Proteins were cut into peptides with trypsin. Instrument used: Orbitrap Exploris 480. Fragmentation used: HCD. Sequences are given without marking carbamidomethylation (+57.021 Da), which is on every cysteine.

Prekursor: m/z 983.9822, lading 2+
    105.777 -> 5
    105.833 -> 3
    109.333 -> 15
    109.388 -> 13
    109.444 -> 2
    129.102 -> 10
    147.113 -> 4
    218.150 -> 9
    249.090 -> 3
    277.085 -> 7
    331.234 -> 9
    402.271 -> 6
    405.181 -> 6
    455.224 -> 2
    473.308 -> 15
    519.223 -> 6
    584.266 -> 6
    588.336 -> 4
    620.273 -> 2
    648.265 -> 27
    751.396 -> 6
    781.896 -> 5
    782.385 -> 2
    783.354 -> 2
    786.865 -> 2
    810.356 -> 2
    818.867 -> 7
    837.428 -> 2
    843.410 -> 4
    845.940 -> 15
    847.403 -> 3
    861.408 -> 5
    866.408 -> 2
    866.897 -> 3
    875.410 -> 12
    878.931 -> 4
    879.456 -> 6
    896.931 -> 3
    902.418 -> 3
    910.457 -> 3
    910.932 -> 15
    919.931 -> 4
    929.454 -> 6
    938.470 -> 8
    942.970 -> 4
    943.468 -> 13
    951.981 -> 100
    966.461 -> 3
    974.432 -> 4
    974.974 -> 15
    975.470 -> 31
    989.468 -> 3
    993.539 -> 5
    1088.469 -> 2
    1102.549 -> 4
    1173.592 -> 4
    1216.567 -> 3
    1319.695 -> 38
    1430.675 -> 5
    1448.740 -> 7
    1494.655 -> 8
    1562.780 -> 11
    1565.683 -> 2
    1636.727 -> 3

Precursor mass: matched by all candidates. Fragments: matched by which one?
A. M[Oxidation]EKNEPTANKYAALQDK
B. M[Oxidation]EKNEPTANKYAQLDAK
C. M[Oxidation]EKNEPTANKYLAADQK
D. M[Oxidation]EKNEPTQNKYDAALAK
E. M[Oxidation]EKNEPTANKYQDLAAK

The answer is D. Compare the matched b and y ions: 12 for A, 14 for B, 12 for C, 28 for D and 17 for E.

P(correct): 99%
Marked peaks:
mz,ion
951.981,prec-CH4SO 2+
1319.695,y12
975.470,prec-NH3 2+
648.265,b5
473.308,y5
845.940,y15 2+
974.974,prec-H2O 2+
910.932,b16 2+
875.410,b15 2+
1562.780,y14
129.102,y1-H2O
331.234,y3
218.150,y2
1494.655,b12
277.085,b2
1448.740,y13
818.867,b14 2+
584.266,b5-CH4SO
751.396,y7
402.271,y4
519.223,b4
405.181,b3
993.539,y9
781.896,y14 2+
974.432,b8
588.336,y6
147.113,y1
1636.727,b14
902.418,b16-NH3 2+
1216.567,b10
910.457,y16 2+
866.897,b15-NH3 2+
249.090,a2
455.224,b4-CH4SO
1565.683,b13
837.428,y15-NH3 2+
620.273,a5
866.408,b15-H2O 2+
1088.469,b9
810.356,b14-NH3 2+
783.354,b13 2+